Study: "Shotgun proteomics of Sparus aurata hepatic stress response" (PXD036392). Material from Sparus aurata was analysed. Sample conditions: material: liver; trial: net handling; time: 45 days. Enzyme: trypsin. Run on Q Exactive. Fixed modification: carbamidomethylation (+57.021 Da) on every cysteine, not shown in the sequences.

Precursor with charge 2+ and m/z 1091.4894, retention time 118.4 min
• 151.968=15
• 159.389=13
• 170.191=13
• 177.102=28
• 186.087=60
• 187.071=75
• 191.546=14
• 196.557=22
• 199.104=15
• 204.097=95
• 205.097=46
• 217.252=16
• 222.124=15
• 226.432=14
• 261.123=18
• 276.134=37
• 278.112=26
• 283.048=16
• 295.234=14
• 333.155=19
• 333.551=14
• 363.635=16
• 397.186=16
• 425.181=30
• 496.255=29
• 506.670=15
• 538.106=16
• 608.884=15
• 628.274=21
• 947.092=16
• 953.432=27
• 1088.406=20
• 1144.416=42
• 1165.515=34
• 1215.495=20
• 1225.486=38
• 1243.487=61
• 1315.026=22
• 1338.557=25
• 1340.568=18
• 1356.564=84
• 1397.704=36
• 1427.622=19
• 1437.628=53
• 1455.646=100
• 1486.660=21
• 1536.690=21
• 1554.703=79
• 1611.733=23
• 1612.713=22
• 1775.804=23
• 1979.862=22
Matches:
#1 ECSSEELDHGVLVVGYGFQG (probable)
Modifications: only the fixed ones
Theoretical neutral mass: 2180.9684 Da
Explained intensity: 63%
Bond coverage: 7 of 19
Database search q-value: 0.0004
Observed mass: 2180.964 Da
Order not fixed by the main ion series: E1-G10, Y16-F18, Q19-G20
Annotation: y2 +QG 204.10, y6 628.27, b10 1144.42, b11 +V 1243.49, b12 +L 1356.56, b13 +V 1455.65, b14 +V 1554.70, b15 +G 1611.73, y2-H2O 186.09, y2-NH3 187.07, y3-H2O 333.16, b11-H2O 1225.49, b12-H2O 1338.56, b13-H2O 1437.63, b14-H2O 1536.69, a11 1215.50, internal GF-CO 177.10, internal GF 205.10, internal FQ 276.13, internal GYG 278.11, internal GYGF 425.18